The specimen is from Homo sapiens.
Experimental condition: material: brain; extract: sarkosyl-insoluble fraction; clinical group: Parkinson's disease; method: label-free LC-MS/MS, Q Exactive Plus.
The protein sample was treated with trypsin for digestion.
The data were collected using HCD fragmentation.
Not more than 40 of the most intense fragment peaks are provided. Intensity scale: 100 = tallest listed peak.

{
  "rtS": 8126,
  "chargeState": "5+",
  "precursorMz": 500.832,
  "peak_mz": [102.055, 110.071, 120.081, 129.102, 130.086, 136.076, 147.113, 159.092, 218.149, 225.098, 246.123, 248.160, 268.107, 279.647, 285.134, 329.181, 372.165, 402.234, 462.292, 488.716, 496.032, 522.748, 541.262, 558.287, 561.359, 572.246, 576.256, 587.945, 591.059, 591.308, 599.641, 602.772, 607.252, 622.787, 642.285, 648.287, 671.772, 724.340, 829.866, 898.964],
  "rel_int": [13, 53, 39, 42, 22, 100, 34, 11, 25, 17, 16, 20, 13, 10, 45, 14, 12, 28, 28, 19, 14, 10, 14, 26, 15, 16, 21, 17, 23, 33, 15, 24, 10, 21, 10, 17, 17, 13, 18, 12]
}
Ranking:
- FHSFGYAARDFYHDLDPNEAK, 0.90
Modifications: none; Cleavages seen: 8 of 20; Protein match: Heat shock 70 kDa protein 12A (HSPA12A, O43301); Protein positions: 111-131; Taxon: Homo sapiens; Order not shown by the fragments: F1-H2, F4-G5, A7-D14, L15-D16, P17-E19
Annotated peaks: 136.076 Y immonium, 110.071 H immonium, 285.134 b2, 129.102 y1-H2O, 120.081 F immonium, 147.113 y1, 558.287 y5, 218.149 y2, 130.086 y1-NH3, 576.256 b5, 587.945 y15+++, 225.098 int(HS), 648.287 b16+++, 572.246 b14+++, 329.181 y3-H2O, 541.262 y5-NH3, 102.055 E immonium, 372.165 b3, 279.647 y5++